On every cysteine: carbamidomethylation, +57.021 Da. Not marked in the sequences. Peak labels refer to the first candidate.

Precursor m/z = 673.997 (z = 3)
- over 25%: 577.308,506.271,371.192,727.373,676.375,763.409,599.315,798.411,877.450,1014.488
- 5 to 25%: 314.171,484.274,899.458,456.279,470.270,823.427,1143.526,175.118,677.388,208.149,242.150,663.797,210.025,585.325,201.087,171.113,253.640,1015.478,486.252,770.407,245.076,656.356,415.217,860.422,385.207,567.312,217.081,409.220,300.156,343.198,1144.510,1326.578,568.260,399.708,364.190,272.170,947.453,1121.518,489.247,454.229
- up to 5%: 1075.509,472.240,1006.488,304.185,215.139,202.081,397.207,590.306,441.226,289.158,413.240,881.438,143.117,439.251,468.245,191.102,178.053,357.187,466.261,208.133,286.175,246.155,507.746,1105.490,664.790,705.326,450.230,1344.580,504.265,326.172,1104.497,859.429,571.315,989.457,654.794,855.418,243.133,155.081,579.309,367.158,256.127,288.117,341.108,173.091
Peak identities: y1 +R at 175.118, y2 +A at 246.155, y3 +Y at 409.220, y4 +P at 506.271, y4^2 at 253.640, y5 +A at 577.308, y5^2 at 289.158, y6 +V at 676.375, y7 +S at 763.409, y8 +N at 877.450, y9 +E at 1006.488, y10 +D at 1121.518, b3 +RAE at 357.187, b4 +I at 470.270, b5 +E at 599.315, b5^2 at 300.156, b6 +Q at 727.373, b6^2 at 364.190, b7 +A at 798.411, b7^2 at 399.708, b8 +T at 899.458, b8^2 at 450.230, b9 +D at 1014.488, b9^2 at 507.746, b10 +E at 1143.526, y4-NH3 at 489.247, y8-H2O at 859.429, y8-NH3 at 860.422, y9-NH3 at 989.457, y10-NH3 at 1104.497, b8-H2O at 881.438, b8-H2O^2 at 441.226, b12-H2O at 1326.578, b12-H2O^2 at 663.797, a5 at 571.315, internal VA-CO at 143.117, internal AT-H2O at 155.081, internal VA at 171.113, internal AT at 173.091, internal AE at 201.087, internal NS at 202.081, internal EI-CO at 215.139, internal TD at 217.081, internal EI at 243.133, internal DE at 245.076, internal ATD at 288.117, internal AEI at 314.171, internal IEQ at 371.192
Top hit: RAEIEQATDENSVAPYAR
Assignment confidence: 99%
PTMs: none; Chemical formula: C84H134N26O32; Calculated monoisotopic mass: 2018.9657 Da; Intensity explained: 68%; Cleavages seen: 15 of 17; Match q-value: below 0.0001; Protein match: SalK (RAM_20100, A0A9R0U962); Precursor neutral mass: 2018.969 Da; Stretches of unproven order: R1-E3

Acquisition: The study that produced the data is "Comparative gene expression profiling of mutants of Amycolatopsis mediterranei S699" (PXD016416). The origin of the sample is Amycolatopsis mediterranei S699. Enzymatic digestion was performed using trypsin. The instrument was Q Exactive.